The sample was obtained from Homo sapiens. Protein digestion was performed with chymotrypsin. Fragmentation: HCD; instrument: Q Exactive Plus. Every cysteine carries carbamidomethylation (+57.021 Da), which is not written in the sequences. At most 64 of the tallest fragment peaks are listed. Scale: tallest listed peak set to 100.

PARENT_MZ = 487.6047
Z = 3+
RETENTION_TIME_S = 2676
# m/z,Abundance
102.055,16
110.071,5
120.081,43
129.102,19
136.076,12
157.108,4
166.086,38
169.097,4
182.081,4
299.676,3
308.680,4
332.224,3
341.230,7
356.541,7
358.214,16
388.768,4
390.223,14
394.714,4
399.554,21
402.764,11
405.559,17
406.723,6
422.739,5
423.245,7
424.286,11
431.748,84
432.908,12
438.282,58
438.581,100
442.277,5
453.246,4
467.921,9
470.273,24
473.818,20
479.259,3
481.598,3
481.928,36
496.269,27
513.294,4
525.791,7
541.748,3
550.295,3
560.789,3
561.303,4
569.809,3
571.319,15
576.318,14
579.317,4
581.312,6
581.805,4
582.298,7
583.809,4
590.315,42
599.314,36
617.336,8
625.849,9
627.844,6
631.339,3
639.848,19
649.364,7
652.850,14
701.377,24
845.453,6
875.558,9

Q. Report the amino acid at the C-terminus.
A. F = phenylalanine.

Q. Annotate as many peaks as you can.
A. 166.086 y1+ | 550.295 y4+ | 649.364 y5+ | 431.748 y7++ | 496.269 y8++ | 560.789 y9++ | 617.336 y10++ | 652.850 y11++ | 341.230 b3+ | 470.273 b4+ | 599.314 b5+ | 406.723 b7++ | 845.453 y7-NH3+ | 422.739 y7-H2O++ | 453.246 b4-NH3+ | 525.791 b9-NH3++ | 590.315 b10-NH3++ | 639.848 b11-NH3++ | 442.277 a4+ | 571.319 a5+ | 481.598 precursor-H2O+++ | 481.928 precursor-NH3+++ | 102.055 imm. E | 120.081 imm. F

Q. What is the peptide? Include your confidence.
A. RALEEGRVREVF
Certainty: 0.99